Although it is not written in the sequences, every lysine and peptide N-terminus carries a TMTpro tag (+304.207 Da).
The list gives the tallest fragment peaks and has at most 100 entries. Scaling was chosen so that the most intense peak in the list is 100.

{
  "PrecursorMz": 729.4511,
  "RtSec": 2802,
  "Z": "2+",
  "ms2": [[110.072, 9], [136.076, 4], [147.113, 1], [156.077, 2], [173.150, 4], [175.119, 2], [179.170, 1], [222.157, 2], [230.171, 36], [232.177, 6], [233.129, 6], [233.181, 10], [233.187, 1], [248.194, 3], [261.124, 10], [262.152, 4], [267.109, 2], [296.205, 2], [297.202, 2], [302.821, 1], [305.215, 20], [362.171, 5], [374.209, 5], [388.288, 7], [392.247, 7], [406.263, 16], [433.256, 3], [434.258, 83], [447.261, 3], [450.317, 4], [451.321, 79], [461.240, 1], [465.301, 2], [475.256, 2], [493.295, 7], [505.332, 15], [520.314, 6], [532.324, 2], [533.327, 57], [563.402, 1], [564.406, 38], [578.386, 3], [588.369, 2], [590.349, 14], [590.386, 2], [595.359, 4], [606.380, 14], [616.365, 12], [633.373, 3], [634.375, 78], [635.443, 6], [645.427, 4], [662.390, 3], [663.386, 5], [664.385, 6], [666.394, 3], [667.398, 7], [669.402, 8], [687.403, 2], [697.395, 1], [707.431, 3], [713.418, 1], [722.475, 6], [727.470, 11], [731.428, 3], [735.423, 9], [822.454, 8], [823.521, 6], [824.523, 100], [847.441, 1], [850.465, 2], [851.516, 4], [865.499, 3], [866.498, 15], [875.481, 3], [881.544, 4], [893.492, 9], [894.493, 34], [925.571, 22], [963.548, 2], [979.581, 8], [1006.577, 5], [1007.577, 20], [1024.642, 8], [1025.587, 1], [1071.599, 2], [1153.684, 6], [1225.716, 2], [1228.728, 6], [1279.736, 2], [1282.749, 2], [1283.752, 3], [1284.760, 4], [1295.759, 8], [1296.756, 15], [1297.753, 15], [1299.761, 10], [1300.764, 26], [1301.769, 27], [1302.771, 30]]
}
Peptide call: EVTPYIK
Estimated confidence: very strong
Runners-up: none
Modifications: only the fixed ones | Monoisotopic mass: 1456.8787 Da | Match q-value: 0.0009 | From protein: Beta-2-syntrophin (Sntb2, Q61235) | Neutral mass: 1456.888 Da
Peak annotations: {"136.076": "immonium Y", "233.129": "int(PY-CO)", "261.124": "int(PY)", "305.215": "tag ion", "362.171": "int(TPY)", "374.209": "int(PYI)", "406.263": "a1", "434.258": "b1", "451.321": "y1", "461.240": "int(VTPY)", "475.256": "int(TPYI)", "505.332": "a2", "533.327": "b2", "564.406": "y2", "606.380": "a3", "616.365": "b3-H2O", "634.375": "b3", "713.418": "b4-H2O", "727.470": "y3", "731.428": "b4", "824.523": "y4", "866.498": "a5", "894.493": "b5", "925.571": "y5", "979.581": "a6", "1007.577": "b6", "1024.642": "y6"}
Probably mixed in: STIESALK, charge 2, m/z 728.95; its peaks: b2 493.295, y3 635.443, y4 722.475, b4 735.423, b5 822.454, y5 851.516, b6 893.492, b7 1006.577

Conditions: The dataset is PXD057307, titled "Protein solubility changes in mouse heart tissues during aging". Sample origin: Mus musculus. Conditions of this sample: material: heart tissue; fraction: 40. The enzyme used for digestion was trypsin. Mass spectrometer: Q Exactive HF. Fragmentation method: HCD.